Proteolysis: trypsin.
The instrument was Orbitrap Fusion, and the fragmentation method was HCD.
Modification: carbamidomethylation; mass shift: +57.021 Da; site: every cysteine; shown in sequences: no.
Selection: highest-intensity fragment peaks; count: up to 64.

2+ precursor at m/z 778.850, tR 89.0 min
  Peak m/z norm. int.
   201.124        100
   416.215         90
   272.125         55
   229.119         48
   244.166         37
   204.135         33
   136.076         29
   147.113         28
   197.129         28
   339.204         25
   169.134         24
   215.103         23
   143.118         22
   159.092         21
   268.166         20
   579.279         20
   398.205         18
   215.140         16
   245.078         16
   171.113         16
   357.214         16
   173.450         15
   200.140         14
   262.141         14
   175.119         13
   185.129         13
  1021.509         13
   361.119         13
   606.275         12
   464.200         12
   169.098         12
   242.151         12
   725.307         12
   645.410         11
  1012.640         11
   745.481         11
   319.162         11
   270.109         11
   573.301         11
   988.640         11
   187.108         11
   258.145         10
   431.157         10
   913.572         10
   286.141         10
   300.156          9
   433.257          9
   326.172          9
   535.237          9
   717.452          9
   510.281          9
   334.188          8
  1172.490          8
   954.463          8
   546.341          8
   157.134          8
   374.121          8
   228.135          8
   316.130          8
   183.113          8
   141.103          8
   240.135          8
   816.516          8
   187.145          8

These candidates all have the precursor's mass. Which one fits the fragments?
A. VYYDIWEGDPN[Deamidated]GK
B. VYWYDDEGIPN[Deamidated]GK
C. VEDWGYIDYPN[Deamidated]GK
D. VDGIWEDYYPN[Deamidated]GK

D: VDGIWEDYYPN[Deamidated]GK. Matched b and y ions by option: 4 for A, 4 for B, 6 for C and 8 for D.

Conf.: near certain
Peak assignments: Y immonium at 136.076, y1 at 147.113, W immonium at 159.092, a2 at 187.108, y2 at 204.135, b2 at 215.103, PN[Deamidated]G internal at 270.109, b3 at 272.125, DGI internal at 286.141, y3 at 319.162, y4-H2O at 398.205, y4 at 416.215, WED internal at 431.157, y5 at 579.279, y9 at 1172.490